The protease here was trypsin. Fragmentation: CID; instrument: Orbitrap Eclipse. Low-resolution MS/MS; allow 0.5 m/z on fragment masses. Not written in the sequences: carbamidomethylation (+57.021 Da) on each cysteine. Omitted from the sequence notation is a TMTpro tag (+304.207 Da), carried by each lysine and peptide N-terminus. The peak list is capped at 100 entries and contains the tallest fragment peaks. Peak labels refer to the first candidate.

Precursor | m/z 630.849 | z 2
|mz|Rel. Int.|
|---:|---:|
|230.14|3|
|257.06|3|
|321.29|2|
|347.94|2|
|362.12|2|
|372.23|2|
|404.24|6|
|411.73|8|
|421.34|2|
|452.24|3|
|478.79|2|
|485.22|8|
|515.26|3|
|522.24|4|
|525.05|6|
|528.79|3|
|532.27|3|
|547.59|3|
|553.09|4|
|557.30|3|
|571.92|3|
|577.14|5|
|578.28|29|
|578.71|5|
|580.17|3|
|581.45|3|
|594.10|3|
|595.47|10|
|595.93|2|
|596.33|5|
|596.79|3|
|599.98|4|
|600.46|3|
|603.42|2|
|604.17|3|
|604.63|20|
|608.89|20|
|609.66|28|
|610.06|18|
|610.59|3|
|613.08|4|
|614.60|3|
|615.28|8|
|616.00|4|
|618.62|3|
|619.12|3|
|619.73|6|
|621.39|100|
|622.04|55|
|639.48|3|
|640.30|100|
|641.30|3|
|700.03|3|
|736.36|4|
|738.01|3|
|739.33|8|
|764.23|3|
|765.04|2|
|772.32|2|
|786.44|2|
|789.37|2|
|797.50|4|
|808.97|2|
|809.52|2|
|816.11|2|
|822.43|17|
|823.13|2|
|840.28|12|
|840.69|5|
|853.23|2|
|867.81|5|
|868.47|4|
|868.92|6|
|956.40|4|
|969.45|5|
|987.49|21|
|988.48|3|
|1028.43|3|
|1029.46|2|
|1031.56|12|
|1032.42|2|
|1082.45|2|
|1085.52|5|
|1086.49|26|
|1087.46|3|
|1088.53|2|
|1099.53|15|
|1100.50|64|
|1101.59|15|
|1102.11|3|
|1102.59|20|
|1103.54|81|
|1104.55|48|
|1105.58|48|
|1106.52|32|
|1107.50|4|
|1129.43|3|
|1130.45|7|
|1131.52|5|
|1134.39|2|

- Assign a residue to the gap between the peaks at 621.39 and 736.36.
  That is a gap of 114.97, so it matches aspartate (D) (residue mass 115.03).

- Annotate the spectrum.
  {"b3": 640.30, "y5": 621.39, "precursor-18(2+)": 622.04, "b7": 1086.49, "b6": 987.49, "b5-18": 822.43, "b5": 840.28, "b4": 739.33, "y3-17": 404.24, "b6-18": 969.45, "y4": 522.24, "y6": 736.36, "b7 13C": 1087.46, "b3 13C": 641.30, "b6 13C": 988.48, "b1": 362.12, "y5-18": 603.42, "y3": 421.34}

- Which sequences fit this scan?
  #1 GYDVTFVR | very strong

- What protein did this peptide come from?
  Cysteine--tRNA ligase (cysS, A0A291QB06), residues 66 to 73.

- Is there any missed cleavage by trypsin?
  The peptide contains none.